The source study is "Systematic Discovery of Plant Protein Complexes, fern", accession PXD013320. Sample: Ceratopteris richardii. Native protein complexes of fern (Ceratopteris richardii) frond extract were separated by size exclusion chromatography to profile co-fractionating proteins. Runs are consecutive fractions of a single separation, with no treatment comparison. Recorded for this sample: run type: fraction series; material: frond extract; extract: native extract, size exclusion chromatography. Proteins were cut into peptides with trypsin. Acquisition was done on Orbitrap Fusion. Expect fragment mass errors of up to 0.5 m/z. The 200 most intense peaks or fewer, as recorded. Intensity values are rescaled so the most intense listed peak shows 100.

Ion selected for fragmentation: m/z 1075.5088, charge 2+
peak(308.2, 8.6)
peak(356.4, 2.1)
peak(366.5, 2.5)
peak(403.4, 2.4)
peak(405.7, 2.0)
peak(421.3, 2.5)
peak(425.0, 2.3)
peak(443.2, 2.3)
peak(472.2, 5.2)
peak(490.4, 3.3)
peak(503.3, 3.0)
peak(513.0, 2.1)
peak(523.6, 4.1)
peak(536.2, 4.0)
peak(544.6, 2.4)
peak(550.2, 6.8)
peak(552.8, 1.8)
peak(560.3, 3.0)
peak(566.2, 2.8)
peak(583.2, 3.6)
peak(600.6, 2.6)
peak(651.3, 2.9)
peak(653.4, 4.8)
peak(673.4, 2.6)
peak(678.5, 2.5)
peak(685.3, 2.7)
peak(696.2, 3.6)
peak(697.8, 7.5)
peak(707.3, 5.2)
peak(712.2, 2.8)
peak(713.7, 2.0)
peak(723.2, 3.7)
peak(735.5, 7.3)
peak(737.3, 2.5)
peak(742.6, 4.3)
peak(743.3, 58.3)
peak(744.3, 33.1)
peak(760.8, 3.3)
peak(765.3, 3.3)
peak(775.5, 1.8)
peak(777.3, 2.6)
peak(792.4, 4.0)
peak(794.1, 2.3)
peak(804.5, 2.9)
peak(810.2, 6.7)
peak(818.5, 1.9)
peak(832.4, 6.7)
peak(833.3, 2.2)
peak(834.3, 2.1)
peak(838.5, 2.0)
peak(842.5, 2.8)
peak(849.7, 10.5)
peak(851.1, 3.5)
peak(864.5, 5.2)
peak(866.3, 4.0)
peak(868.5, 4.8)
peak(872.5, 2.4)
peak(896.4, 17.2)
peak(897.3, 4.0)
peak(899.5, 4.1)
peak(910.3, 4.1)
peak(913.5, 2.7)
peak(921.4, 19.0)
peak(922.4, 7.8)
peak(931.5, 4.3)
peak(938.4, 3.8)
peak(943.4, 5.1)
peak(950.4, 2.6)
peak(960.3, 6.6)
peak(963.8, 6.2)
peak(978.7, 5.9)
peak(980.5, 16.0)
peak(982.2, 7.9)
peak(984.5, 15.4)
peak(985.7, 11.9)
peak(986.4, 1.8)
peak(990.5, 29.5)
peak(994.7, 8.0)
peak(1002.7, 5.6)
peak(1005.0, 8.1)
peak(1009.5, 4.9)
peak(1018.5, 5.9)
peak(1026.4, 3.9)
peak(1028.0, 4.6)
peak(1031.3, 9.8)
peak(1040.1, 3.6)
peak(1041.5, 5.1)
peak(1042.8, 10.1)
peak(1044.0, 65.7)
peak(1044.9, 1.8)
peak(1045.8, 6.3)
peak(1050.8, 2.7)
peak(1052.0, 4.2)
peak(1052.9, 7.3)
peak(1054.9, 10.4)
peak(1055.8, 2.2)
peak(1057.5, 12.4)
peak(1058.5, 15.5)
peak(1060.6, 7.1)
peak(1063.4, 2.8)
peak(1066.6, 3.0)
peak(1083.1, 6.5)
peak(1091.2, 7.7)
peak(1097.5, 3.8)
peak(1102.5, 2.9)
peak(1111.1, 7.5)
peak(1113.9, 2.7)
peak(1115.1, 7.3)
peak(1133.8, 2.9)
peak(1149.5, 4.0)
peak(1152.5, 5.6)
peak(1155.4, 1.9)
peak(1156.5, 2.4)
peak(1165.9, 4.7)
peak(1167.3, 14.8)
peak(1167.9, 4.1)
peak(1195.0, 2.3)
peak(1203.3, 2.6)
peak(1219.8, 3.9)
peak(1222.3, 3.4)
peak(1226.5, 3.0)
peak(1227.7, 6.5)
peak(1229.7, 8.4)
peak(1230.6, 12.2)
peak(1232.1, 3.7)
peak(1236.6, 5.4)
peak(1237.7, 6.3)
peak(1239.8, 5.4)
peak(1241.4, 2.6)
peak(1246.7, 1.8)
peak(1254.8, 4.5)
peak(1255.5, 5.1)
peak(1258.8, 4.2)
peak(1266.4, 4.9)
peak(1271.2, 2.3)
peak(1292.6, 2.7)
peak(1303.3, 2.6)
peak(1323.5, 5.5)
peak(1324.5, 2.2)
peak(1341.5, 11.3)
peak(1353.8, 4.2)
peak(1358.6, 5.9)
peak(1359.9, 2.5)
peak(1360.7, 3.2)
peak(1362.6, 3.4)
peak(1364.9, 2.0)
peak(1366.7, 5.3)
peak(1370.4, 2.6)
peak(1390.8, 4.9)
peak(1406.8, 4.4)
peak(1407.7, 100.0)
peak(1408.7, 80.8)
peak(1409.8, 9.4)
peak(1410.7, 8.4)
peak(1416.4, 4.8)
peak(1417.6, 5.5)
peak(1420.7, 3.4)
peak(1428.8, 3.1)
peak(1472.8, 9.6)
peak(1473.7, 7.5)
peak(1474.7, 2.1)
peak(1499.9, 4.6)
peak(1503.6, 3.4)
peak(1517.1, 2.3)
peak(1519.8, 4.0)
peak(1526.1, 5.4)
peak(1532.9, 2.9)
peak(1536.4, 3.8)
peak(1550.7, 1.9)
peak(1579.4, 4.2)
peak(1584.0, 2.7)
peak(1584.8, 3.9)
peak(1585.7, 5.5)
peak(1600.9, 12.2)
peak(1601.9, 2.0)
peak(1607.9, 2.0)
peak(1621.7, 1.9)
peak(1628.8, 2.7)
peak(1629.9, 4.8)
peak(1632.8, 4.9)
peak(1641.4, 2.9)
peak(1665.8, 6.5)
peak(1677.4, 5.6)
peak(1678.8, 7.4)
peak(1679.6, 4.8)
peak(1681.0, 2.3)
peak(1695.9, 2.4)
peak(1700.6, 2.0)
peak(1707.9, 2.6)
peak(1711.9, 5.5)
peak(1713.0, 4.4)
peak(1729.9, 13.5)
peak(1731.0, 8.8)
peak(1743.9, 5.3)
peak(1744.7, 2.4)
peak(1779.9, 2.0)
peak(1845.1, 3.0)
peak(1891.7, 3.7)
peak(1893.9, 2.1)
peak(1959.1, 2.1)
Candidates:
#1 VAHIEQGGEFSVSSAEDM[Oxidation]LK [99%]
Error: +1.5 ppm
Share of listed intensity explained: 16%
Cleavages seen: 13 of 19
Precursor neutral mass: 2149.003 Da
Order taken from the database: V1-A2, F10-V12, M18-K20
Fragment annotation:
990.5 → y18²⁺
921.4 → b9
896.4 → y8
1729.9 → y16
1600.9 → y15
1341.5 → b13 or y12-NH3
1472.8 → y14
1731.0 → y16+i
308.2 → b3
1229.7 → y11
922.4 → b9+i
1473.7 → y14+i
735.5 → b7
1237.7 → b12-NH3
1358.6 → y12
1236.6 → b12-H2O
1743.9 → b17
897.3 → y8+i
1428.8 → b14
651.3 → y5
1628.8 → b16
678.5 → b6
421.3 → b4
1744.7 → b17+i
1601.9 → y15+i
775.5 → b8-NH3